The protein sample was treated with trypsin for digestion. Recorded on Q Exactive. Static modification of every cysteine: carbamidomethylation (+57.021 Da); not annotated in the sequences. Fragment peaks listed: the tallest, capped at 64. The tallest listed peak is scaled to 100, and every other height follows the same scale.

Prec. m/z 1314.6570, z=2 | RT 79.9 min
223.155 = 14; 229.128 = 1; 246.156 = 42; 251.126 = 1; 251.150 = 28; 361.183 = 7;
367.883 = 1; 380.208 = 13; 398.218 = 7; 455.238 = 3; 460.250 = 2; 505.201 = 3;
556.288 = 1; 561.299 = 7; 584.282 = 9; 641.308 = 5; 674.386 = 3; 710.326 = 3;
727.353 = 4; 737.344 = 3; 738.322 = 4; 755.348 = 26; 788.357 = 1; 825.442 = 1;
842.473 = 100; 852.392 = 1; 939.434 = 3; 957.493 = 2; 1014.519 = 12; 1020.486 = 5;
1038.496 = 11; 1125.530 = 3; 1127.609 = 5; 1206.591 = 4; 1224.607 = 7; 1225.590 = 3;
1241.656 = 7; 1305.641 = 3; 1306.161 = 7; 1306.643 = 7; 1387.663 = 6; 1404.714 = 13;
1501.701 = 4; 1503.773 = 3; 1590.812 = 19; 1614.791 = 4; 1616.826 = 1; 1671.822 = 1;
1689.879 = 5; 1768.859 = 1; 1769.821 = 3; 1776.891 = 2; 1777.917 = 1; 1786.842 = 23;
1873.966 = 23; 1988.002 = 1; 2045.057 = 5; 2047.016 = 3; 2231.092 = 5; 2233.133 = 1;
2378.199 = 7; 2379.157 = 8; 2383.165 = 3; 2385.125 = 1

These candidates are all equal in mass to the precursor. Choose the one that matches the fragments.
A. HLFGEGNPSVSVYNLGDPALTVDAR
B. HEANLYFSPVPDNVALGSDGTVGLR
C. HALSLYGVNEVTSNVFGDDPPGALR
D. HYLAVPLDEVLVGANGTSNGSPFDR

HLFGEGNPSVSVYNLGDPALTVDAR, candidate A.

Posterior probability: 0.99
Peaks accounted for: 223.155 = a2 | 229.128 = y2-17 | 246.156 = y2 | 251.150 = b2 | 361.183 = y3 | 380.208 = b3-18 | 398.218 = b3 | 455.238 = b4 | 460.250 = y4 | 556.288 = a5 | 561.299 = y5 | 584.282 = b5 | 641.308 = b6 | 674.386 = y6 | 727.353 = a7 | 737.344 = b7-18 | 738.322 = b7-17 | 755.348 = b7 | 825.442 = y8-17 | 842.473 = y8 | 852.392 = b8 | 939.434 = b9 | 957.493 = y9 | 1014.519 = y10 | 1020.486 = b10-18 | 1038.496 = b10 | 1125.530 = b11 | 1127.609 = y11 | 1206.591 = b12-18 | 1224.607 = b12 | 1241.656 = y12 | 1305.641 = prec-18^2+ | 1306.161 = prec-17^2+ | 1387.663 = b13 | 1404.714 = y13 | 1501.701 = b14 | 1503.773 = y14 | 1590.812 = y15 | 1614.791 = b15 | 1671.822 = b16 | 1689.879 = y16 | 1769.821 = b17-17 | 1776.891 = y17 | 1786.842 = b17 | 1873.966 = y18 | 1988.002 = y19 | 2045.057 = y20 | 2231.092 = y22 | 2378.199 = y23 | 2383.165 = b23